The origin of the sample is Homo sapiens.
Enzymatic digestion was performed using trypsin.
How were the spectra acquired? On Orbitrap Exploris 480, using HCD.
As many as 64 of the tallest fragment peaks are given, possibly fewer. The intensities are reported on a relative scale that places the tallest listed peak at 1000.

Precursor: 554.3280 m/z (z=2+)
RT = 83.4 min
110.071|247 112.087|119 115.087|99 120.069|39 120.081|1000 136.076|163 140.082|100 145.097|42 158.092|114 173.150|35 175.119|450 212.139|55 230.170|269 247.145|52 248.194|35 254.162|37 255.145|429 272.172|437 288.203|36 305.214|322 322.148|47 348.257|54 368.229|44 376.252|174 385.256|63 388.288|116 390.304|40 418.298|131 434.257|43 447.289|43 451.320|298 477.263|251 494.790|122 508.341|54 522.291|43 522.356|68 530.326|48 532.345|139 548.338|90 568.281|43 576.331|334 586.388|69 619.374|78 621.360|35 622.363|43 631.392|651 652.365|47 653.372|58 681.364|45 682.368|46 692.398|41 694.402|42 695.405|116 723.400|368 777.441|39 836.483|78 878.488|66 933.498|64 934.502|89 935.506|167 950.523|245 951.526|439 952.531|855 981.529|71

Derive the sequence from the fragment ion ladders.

The uncharged mass of the precursor at m/z 554.3280 (2+) is 1106.641 Da.

y series, read from the C-terminus, beginning at water plus a proton (19.018):
y1 175.119: +156.101 = R
y2 272.172: +97.053 = P
y3 385.256: +113.084 = L/I
y5 631.392: +246.136 = a gap (could be F + V, in either order)
Taking the last y ion from MH+ leaves 476.26 = a gap (could be D + G, after taking off the terminal +304.21, in either order)

b ladder (N-terminus first), start = proton (1.007):
b2 477.263: +476.256 = a gap (could be D + G, after taking off the terminal +304.21, in either order)
b3 576.331: +99.068 = V
b4 723.400: +147.069 = F
b5 836.483: +113.083 = L/I
Final b -> MH+ less water: 253.16 = a gap (could be P + R, in either order)

Partial sequence: [476.256]VFLPR. L stands for leucine or isoleucine, which have the same mass.

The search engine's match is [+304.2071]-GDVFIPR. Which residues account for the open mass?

- [+304.2071]-GD: calculated 476.256, observed 476.256
Its calculated mass is 1106.641 Da, and the precursor gives 1106.641.

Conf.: fairly high
Matched peaks: 175.119 (y1) | 272.172 (y2) | 385.256 (y3) | 631.392 (y5) | 477.263 (b2) | 576.331 (b3) | 723.400 (b4) | 836.483 (b5) | 158.092 (y1-NH3) | 254.162 (y2-H2O) | 255.145 (y2-NH3) | 368.229 (y3-NH3) | 548.338 (a3) | 695.405 (a4) | 247.145 (VF internal) | 112.087 (imm R-NH3) | 120.081 (imm F) | 305.214 (tag ion)